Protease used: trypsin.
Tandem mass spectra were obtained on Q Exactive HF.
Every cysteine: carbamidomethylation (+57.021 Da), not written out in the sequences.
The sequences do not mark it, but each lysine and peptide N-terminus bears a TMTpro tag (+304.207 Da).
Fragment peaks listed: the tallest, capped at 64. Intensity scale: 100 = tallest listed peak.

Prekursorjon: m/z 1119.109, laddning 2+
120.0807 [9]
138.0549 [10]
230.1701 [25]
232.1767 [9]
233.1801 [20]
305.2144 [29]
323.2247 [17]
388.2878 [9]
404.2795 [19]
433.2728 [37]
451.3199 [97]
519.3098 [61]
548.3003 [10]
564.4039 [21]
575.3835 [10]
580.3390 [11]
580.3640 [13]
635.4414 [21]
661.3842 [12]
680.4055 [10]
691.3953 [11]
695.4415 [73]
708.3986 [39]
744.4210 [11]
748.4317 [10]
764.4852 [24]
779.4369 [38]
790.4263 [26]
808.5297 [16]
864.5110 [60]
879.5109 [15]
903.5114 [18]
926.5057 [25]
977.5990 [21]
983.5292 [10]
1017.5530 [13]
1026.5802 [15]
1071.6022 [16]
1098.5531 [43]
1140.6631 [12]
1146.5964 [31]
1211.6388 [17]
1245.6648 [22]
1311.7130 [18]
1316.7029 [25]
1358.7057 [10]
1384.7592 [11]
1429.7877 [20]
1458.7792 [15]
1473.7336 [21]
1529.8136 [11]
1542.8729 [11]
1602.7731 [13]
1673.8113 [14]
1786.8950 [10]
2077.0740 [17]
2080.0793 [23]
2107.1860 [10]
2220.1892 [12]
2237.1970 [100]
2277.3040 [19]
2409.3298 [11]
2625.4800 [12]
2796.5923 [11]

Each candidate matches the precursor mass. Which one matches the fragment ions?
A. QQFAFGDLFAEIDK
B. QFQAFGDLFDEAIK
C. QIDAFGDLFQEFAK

Option B. Compare the matched b and y ions: 15 for A, 22 for B and 6 for C.

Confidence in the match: 99%
Assignments: 451.32: y1, 564.40: y2, 635.44: y3, 764.49: y4, 879.51: y5, 1026.58: y6, 1311.71: y9, 1458.78: y10, 1529.81: y11, 433.27: b1, 580.34: b2, 708.40: b3, 779.44: b4, 926.51: b5, 983.53: b6, 1098.55: b7, 1211.64: b8, 1358.71: b9, 1473.73: b10, 1602.77: b11, 1673.81: b12, 1786.90: b13, 680.41: a3, 2237.20: prec, 120.08: immonium F, 305.21: tag ion